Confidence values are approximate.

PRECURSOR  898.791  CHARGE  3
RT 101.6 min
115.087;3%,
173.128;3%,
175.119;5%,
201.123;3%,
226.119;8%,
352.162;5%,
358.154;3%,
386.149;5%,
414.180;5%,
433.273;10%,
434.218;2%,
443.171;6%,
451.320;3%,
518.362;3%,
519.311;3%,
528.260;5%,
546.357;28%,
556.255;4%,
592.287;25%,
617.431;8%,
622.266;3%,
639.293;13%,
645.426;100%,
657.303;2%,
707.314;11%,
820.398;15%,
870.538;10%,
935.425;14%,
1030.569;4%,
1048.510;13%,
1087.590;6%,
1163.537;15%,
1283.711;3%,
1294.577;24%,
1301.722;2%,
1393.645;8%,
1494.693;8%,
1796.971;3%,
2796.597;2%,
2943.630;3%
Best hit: (tmtpro)-QLVPQC(cam)GLTVMDLDIDGTC(cam)VR
Confidence: very strong
PTMs: a TMTpro tag on the N-terminus, carbamidomethylation on C6 and carbamidomethylation on C19
Formula: C107[13C]7H193N29[15N]2O37S3
Matched intensity: 87%
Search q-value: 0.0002
Protein's organism: Rattus norvegicus
Neutral mass: 2693.351 Da
Order taken from the database: P4-Q5, G17-T18, C19-V20
Annotated peaks: 173.128: TV-CO internal | 175.119: y1 | 201.123: TV internal | 226.119: PQ internal | 386.149: PQC(cam) internal | 433.273: b1 | 434.218: y3 | 443.171: PQC(cam)G internal | 518.362: a2 | 546.357: b2 | 556.255: PQC(cam)GL internal | 592.287: y5 | 617.431: a3 | 645.426: b3 | 657.303: PQC(cam)GLT internal | 707.314: y6 | 820.398: y7 | 870.538: b5 | 935.425: y8 | 1030.569: b6 | 1048.510: y9 | 1087.590: b7 | 1163.537: y10 | 1283.711: b9-H2O | 1294.577: y11 | 1301.722: b9 | 1393.645: y12 | 1494.693: y13

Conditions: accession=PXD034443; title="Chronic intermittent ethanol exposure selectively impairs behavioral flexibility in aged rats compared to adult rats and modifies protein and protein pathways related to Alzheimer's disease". Source species: Rattus norvegicus. Recorded for this sample: material: hippocampus; time: young adult (8 weeks old at start); tmt mix: ethanol gavage and water gavage rats; fraction: 1. The digestion used trypsin. Acquired on Q Exactive HF.